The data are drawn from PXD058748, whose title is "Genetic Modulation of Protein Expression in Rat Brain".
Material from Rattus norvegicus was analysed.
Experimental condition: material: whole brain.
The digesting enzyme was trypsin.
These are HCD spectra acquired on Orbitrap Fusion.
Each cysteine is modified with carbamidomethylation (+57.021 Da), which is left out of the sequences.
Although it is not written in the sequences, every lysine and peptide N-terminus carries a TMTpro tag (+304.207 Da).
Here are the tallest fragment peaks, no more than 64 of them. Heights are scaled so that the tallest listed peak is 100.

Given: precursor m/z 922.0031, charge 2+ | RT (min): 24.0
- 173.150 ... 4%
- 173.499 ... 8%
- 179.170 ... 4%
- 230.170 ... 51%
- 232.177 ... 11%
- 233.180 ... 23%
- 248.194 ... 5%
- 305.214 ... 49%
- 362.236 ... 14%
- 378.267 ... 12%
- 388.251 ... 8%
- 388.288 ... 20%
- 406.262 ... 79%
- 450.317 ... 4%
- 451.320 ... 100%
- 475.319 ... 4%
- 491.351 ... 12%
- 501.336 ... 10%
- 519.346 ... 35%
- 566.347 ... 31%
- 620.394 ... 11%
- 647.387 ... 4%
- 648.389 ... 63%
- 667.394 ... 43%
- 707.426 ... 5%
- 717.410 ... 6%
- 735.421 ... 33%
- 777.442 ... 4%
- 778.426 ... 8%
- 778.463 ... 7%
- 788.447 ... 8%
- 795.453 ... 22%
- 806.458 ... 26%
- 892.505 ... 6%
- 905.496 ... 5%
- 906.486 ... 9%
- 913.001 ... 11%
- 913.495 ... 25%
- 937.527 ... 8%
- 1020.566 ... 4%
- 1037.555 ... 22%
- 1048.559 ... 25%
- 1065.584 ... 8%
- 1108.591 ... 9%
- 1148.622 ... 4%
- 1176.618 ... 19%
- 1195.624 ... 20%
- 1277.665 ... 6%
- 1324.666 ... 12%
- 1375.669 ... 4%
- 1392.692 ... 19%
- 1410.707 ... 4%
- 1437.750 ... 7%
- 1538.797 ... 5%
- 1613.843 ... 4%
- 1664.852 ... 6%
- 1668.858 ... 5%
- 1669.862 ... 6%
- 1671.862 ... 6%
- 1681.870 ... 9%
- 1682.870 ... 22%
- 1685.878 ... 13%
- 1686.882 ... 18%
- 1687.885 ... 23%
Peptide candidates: {"TIESANQQTDK": "near certain, 99%"}
Modified residues: only the fixed ones; Intensity explained: 72%; Cleavages seen: 9 of 10; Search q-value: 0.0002; Observed mass: 1841.992 Da; Order not fixed by the main ion series: N6-Q7
Assigned peaks:
y1	451.320
y2	566.347
y3	667.394
y4	795.453
y6	1037.555
y7	1108.591
y8	1195.624
y9	1324.666
y10	1437.750
b1	406.262
b2	519.346
b3	648.389
b4	735.421
b5	806.458
b7	1048.559
b8	1176.618
b9	1277.665
b10	1392.692
y4-18	777.442
y4-17	778.426
y5-18	905.496
y5-17	906.486
b2-18	501.336
b4-18	717.410
b5-18	788.447
b10-17	1375.669
a1	378.267
a2	491.351
a3	620.394
a4	707.426
a5	778.463
a7	1020.566
a8	1148.622
parent-18^2	913.001
parent-17^2	913.495
cleaved tag	305.214